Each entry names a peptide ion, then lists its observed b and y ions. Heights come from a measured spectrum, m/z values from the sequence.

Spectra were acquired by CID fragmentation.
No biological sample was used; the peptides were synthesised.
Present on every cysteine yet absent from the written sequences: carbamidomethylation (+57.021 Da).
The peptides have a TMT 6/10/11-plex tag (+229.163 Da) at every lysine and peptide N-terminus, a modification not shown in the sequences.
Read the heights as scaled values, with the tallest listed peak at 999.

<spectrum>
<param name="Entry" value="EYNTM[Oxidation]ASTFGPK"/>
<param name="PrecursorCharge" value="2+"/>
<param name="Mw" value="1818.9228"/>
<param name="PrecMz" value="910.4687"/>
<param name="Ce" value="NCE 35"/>
<Mz>473.328 530.350 636.319 677.418 737.367 778.466 865.498 936.535 1290.587</Mz>
<i>666 999 333 333 333 333 666 333 333</i>
<ion>"y2" "y3" "b3" "y4" "b4" "y5" "y6" "y7" "b9"</ion>
</spectrum>

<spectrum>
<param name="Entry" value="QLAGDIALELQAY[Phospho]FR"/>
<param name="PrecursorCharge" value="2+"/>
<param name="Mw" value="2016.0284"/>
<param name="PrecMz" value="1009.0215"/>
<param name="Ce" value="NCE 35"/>
<Mz>322.187 358.229 471.313 542.350 560.265 565.217 595.784 599.371 636.254 652.326 709.839 714.398 738.350 764.313 773.869 827.482 830.411 877.397 898.520 1011.604 1119.523 1140.646 1190.561 1253.730 1303.645 1381.789 1418.672 1452.826 1475.693 1546.730 1659.814 1695.856 1842.924</Mz>
<i>10 180 250 240 60 70 50 110 280 410 40 999 270 200 310 500 370 619 599 60 330 340 310 250 659 140 130 70 250 230 130 80 140</i>
<ion>"y2" "b1" "b2" "b3" "y8(2+)" "y3" "y9(2+)" "b4" "y4" "y10(2+)" "y11(2+)" "b5" "y12(2+)" "y5" "y13(2+)" "b6" "y14(2+)" "y6" "b7" "b8" "y8" "b9" "y9" "b10" "y10" "b11" "y11" "b12" "y12" "y13" "y14" "b13" "b14"</ion>
</spectrum>

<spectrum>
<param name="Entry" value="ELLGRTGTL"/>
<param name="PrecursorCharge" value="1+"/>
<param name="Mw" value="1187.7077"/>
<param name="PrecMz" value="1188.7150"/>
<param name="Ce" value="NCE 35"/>
<Mz>359.213 472.297 547.320 585.381 604.341 642.402 717.425 798.503 830.509 899.551 956.573 1057.620</Mz>
<i>70 190 30 260 60 120 150 300 999 60 60 210</i>
<ion>"b1" "b2" "y5" "b3" "y6" "b4" "y7" "b5" "y8" "b6" "b7" "b8"</ion>
</spectrum>

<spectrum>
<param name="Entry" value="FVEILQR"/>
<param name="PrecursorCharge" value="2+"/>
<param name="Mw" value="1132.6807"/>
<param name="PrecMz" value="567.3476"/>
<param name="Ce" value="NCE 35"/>
<Mz>175.119 303.178 377.239 416.262 476.307 529.346 605.350 658.388 718.434 757.457 831.518 959.576</Mz>
<i>150 40 360 90 220 719 999 260 939 539 689 430</i>
<ion>"y1" "y2" "b1" "y3" "b2" "y4" "b3" "y5" "b4" "y6" "b5" "b6"</ion>
</spectrum>

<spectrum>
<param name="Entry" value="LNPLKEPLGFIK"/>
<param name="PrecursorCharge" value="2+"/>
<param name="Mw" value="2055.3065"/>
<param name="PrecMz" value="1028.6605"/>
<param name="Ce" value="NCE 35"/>
<Mz>343.254 376.276 457.297 489.360 554.350 577.371 625.897 636.428 667.434 682.439 693.450 695.447 710.950 751.989 784.484 800.516 806.534 841.026 857.537 903.586 1032.629 1153.734 1250.787 1363.871 1389.887 1420.893 1502.971 1567.961 1600.024 1681.045 1714.067</Mz>
<i>70 330 250 160 60 60 20 60 100 120 230 80 90 50 190 649 100 180 589 999 40 769 40 160 170 70 50 130 270 180 100</i>
<ion>"b1" "y1" "b2" "y2" "b3" "b6(2+)" "b7(2+)" "y3" "b4" "b8(2+)" "y4" "y8(2+)" "b9(2+)" "y9(2+)" "b10(2+)" "y10(2+)" "y5" "b11(2+)" "y11(2+)" "y6" "y7" "b6" "b7" "b8" "y8" "b9" "y9" "b10" "y10" "b11" "y11"</ion>
</spectrum>

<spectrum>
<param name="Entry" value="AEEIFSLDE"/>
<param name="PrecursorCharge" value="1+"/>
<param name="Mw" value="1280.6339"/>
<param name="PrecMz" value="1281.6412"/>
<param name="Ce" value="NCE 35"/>
<Mz>430.250 559.292 672.377 819.445 906.477 981.441 1019.561 1134.588</Mz>
<i>110 450 430 490 480 10 190 999</i>
<ion>"b2" "b3" "b4" "b5" "b6" "y8" "b7" "b8"</ion>
</spectrum>

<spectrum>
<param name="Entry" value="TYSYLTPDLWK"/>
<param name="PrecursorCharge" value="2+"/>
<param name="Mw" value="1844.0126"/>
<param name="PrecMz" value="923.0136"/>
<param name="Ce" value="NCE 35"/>
<Mz>331.218 376.276 494.281 551.329 562.355 581.313 675.439 676.377 744.377 790.466 857.461 887.519 958.508 988.567 1101.651 1170.588 1264.714 1283.672 1351.746 1469.751 1514.809</Mz>
<i>90 230 110 10 180 210 879 190 370 60 589 999 709 460 260 629 150 130 150 100 120</i>
<ion>"b1" "y1" "b2" "y7(2+)" "y2" "b3" "y3" "y9(2+)" "b4" "y4" "b5" "y5" "b6" "y6" "y7" "b8" "y8" "b9" "y9" "b10" "y10"</ion>
</spectrum>

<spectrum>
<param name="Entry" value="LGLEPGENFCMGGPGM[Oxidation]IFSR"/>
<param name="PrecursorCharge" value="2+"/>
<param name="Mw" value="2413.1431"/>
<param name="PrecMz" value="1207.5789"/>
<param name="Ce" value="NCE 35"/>
<Mz>343.254 400.276 409.219 513.360 522.303 614.767 642.402 739.455 796.477 809.844 823.413 880.435 886.881 925.519 937.456 1007.945 1036.455 1039.562 1068.496 1186.631 1228.527 1346.661 1375.596 1477.702 1489.638 1534.723 1591.745 1618.681 1745.819 1772.755 1892.854 1901.798</Mz>
<i>30 130 20 220 30 140 999 30 40 10 40 30 60 180 60 10 20 60 40 70 30 70 40 100 80 60 80 20 10 400 10 40</i>
<ion>"b1" "b2" "y3" "b3" "y4" "y11(2+)" "b4" "b5" "b6" "y14(2+)" "y7" "y8" "y16(2+)" "b7" "y9" "y18(2+)" "y19(2+)" "b8" "y10" "b9" "y11" "b10" "y12" "b11" "y13" "b12" "b13" "y14" "b15" "y16" "b16" "y17"</ion>
</spectrum>